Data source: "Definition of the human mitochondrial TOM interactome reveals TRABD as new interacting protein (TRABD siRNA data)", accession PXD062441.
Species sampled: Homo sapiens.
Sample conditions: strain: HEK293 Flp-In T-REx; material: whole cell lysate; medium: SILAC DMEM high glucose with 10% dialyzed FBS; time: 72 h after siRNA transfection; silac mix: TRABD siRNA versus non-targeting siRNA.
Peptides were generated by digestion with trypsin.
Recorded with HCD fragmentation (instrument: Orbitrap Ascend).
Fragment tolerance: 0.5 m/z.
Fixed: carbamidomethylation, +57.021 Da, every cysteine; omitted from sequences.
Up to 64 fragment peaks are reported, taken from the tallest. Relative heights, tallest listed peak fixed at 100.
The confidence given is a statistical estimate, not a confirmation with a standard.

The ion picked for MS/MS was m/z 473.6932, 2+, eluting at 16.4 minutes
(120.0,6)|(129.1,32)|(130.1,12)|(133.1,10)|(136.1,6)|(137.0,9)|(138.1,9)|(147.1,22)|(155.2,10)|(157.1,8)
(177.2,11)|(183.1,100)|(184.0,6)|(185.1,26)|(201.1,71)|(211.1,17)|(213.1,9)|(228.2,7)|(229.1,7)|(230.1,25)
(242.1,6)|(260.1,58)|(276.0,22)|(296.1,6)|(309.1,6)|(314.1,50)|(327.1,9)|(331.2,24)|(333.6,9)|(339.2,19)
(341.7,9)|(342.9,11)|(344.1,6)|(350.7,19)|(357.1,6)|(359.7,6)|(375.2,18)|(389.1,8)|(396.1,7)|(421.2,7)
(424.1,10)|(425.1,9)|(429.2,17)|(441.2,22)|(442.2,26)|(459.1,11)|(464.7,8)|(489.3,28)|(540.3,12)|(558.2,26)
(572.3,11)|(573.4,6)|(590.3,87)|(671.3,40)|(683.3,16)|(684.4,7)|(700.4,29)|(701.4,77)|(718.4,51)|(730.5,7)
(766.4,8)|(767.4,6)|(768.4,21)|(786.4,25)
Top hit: CDLEDER(+10) (99%)
Modifications: a heavy SILAC label on R7
Monoisotopic mass: 945.3737 Da
Matched intensity: 20%
Backbone bonds with an ion: 6 of 6
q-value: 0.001
Residues the ladder does not order: none
Interpreted peaks:
y2: 314.1
y5: 671.3
y1: 185.1
y4: 558.2
y6: 786.4
b2: 276.0
y3: 429.2
y4-18: 540.3
a1: 133.1
prec-18^2: 464.7
b3: 389.1
y2-18: 296.1